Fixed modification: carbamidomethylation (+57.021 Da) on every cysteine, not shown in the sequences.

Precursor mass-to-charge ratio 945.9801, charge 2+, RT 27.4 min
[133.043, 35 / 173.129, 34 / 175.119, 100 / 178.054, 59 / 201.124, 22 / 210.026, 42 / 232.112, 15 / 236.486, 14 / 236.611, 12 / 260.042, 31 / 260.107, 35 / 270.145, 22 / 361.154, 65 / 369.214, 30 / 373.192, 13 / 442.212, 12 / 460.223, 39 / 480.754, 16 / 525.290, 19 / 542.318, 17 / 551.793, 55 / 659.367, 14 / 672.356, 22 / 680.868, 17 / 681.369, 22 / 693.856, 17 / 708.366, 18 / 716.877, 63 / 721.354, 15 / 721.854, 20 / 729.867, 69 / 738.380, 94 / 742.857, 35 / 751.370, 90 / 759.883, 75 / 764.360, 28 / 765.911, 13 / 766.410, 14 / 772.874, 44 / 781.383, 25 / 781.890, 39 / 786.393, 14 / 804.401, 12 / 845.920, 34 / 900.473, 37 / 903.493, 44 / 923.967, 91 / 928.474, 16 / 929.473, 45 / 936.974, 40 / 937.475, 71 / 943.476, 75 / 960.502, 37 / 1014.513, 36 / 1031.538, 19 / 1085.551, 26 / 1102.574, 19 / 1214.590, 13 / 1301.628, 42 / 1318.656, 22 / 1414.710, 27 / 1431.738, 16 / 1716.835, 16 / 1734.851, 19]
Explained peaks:
m/z 175.119: y1
m/z 542.318: y4
m/z 960.502: y8
m/z 480.754: y8^2+
m/z 1031.538: y9
m/z 1102.574: y10
m/z 551.793: y10^2+
m/z 1318.656: y12
m/z 1431.738: y13
m/z 765.911: y14^2+
m/z 845.920: y15^2+
m/z 201.124: b2
m/z 361.154: b3
m/z 460.223: b4
m/z 1716.835: b16
m/z 525.290: y4-NH3
m/z 943.476: y8-NH3
m/z 1014.513: y9-NH3
m/z 1085.551: y10-NH3
m/z 1214.590: y11-NH3
m/z 1301.628: y12-NH3
m/z 1414.710: y13-NH3
m/z 442.212: b4-H2O
m/z 173.129: a2
m/z 936.974: p-H2O^2+
m/z 937.475: p-NH3^2+
m/z 232.112: internal VC-CO
m/z 260.107: internal VC
m/z 373.192: internal CVL
m/z 133.043: immonium C(cam)
m/z 766.410: y14^2+ 13C
Assignment: TVCVLSEAAPSYAPNRR 99%
PTMs: only the fixed ones
Monoisotopic mass: 1889.9418 Da
Mass error: +2.0 ppm
Matched intensity: 45%
Cleavages seen: 9 of 16
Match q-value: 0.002
Taxon: Candidatus Nitrospira

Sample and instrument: The sample was obtained from Candidatus Nitrospira inopinata. The protease here was trypsin. Mass spectrometer Q Exactive HF, fragmentation HCD.